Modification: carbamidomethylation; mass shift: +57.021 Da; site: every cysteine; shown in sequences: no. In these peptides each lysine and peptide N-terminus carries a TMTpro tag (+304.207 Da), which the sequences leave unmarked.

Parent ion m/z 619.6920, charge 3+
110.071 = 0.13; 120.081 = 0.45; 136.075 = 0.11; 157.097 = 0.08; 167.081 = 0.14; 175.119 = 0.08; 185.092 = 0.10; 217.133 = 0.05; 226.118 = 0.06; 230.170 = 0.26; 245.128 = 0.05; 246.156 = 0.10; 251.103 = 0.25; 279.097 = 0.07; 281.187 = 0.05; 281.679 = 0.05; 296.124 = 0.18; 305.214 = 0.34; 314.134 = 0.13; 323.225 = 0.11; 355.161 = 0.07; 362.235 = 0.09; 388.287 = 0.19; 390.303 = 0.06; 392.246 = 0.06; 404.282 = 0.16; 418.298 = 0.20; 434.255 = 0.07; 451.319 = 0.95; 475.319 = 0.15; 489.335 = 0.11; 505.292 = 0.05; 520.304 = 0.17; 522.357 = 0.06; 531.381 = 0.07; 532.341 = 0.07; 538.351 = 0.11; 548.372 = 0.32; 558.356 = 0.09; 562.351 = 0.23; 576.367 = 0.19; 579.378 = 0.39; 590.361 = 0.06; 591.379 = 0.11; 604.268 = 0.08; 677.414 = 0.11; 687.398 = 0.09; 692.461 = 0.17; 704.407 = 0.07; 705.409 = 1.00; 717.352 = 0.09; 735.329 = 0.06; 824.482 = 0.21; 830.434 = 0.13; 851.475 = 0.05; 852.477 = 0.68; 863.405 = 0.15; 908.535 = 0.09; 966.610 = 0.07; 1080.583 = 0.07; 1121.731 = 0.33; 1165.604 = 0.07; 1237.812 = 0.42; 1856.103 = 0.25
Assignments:
451.319: y1 +K
579.378: y2 +Q
692.461: y3 +L
908.535: y5 +SE
362.235: b1 +G
475.319: b2 +L
576.367: b3 +T
705.409: b4 +E
852.477: b5 +F
1165.604: b8 +PSE
562.351: y2-17
281.679: y2-17^2+
558.356: b3-18
687.398: b4-18
548.372: a3
677.414: a4
824.482: a5
157.097: internal PS-28
167.081: internal PS-18
185.092: internal PS
217.133: internal FP-28
245.128: internal FP
296.124: internal PSE-18
314.134: internal PSE
120.081: imm(F)
305.214: tag ion
Sequences that fit:
* GLTEFPSELQK, 99%
Mods: only the fixed ones | Calculated monoisotopic mass: 1856.0541 Da | Cleavages seen: 9 of 10 | Protein match: Leucine-rich repeat-containing protein 57 (Lrrc57, Q9D1G5) | Protein's organism: Mus musculus | Observed mass: 1856.054 Da | Stretches of unproven order: S7-E8

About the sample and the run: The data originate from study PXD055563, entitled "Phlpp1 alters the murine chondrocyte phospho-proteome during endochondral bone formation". Species sampled: Mus musculus. Experimental condition: material: chondrocytes; extract: total protein (unenriched); fraction: 06. Proteolytic enzyme: trypsin. MS used: Orbitrap Fusion Lumos.